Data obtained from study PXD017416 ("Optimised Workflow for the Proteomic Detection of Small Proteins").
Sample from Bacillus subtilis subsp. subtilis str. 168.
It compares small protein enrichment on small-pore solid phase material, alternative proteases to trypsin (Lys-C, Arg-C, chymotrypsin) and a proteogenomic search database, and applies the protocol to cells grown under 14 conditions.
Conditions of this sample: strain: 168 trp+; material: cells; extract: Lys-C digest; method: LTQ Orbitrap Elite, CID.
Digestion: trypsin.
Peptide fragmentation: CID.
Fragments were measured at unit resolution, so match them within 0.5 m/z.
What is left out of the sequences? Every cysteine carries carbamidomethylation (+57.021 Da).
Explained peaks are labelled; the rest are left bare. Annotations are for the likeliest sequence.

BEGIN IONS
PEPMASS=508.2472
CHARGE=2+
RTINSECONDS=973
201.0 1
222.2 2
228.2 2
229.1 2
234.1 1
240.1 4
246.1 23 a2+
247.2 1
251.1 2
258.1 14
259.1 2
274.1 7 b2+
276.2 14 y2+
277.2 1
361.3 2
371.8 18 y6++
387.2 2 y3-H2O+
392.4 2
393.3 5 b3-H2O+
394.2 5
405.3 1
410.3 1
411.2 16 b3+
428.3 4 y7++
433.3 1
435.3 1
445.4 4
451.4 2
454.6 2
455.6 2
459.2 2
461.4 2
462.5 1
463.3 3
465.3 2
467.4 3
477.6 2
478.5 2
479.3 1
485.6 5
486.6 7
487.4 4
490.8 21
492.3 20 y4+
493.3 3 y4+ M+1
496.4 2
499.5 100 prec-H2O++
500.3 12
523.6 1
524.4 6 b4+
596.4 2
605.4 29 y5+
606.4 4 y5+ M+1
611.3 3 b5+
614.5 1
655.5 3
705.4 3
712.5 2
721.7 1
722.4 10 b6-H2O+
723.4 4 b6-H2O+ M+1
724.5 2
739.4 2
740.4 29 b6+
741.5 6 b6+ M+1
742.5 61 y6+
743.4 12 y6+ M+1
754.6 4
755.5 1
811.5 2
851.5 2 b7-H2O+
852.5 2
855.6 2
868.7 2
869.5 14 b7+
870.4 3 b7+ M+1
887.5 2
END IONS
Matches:
1. CIHLSEEK: secure
Modifications: only the fixed ones
Molecular formula: C42H70N12O15S
Calculated mass: 1014.4804 Da
Explained intensity: 72%
Backbone bonds with an ion: 7 of 7
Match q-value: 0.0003
Protein match: Phosphoenolpyruvate carboxykinase (ATP) (pckA, P54418)